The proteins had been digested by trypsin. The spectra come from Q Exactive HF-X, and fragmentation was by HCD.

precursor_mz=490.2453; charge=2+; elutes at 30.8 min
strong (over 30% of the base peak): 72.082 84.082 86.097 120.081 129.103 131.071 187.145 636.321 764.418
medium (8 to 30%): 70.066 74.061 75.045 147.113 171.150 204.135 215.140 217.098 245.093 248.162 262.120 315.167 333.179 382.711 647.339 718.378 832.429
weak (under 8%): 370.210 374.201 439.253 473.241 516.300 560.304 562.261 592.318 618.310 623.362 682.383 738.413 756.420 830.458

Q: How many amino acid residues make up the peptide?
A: It contains 9 residues.

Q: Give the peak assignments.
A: 84.082 imm(K-NH3); 86.097 imm(L/I); 120.081 imm(F); 129.103 y1-H2O; 147.113 y1; 204.135 y2; 245.093 b2-NH3; 262.120 b2; 315.167 y3-H2O; 333.179 y3; 560.304 y5; 647.339 y6; 718.378 y7

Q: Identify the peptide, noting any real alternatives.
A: FNASNIEGK
Estimated confidence: 0.99

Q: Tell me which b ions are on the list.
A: b2.

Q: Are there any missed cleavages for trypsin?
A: No site was missed.